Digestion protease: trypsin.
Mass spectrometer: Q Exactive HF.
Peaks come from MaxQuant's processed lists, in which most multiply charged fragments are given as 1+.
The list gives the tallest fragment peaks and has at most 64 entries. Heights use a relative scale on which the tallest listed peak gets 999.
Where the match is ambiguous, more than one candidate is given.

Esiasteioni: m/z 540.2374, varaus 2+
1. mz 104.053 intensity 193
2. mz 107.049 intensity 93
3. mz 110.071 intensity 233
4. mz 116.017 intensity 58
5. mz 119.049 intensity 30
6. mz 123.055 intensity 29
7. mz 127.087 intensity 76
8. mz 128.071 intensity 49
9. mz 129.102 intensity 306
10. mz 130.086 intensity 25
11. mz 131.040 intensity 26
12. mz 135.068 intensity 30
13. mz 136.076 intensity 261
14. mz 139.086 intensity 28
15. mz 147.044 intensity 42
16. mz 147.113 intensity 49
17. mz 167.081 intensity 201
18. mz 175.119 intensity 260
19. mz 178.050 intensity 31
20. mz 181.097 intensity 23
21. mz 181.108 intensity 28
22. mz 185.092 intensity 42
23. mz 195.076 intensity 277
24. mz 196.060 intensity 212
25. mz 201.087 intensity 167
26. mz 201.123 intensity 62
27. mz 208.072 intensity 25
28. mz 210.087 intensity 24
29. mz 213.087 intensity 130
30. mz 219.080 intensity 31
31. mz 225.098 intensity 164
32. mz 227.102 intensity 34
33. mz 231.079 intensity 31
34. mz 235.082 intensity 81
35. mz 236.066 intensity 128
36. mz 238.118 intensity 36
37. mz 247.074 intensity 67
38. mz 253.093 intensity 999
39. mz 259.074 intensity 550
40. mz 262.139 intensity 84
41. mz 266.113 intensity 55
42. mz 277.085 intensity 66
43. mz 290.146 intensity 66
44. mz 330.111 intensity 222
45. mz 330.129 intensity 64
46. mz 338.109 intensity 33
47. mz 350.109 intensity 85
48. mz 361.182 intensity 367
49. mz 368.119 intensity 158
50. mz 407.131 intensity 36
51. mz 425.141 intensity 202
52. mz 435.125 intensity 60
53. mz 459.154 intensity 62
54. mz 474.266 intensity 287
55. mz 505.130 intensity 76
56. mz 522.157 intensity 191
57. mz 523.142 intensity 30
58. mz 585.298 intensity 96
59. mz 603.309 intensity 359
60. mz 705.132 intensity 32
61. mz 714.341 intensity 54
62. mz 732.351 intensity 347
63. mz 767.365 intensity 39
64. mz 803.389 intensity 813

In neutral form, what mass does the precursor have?
1078.460 Da, where the mass equals 2 times (m/z − 1.00728).

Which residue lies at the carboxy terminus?
Arginine, R.

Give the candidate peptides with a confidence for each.
1) EM[Oxidation]AEEIADR 99%

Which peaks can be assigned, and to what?
M immonium = 104.053, y1 = 175.119, int AE = 201.087, b2-CH4SO = 213.087, int M[Oxidation]A = 219.080, b2-H2O = 259.074, b2 = 277.085, y2 = 290.146, b3-H2O = 330.111, int AEE = 330.129, y3 = 361.182, b4-H2O = 459.154, y4 = 474.266, y5-H2O = 585.298, y5 = 603.309, y6-H2O = 714.341, y6 = 732.351, y7 = 803.389

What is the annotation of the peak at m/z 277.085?
m/z 277.085 = b2; the first 2 residues (EM), charge 1+.

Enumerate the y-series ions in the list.
y1, y2, y3, y4, y5, y6 and y7.

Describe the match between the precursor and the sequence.
Theoretical m/z 540.2373; mass error +0.1 ppm.

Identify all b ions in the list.
b2.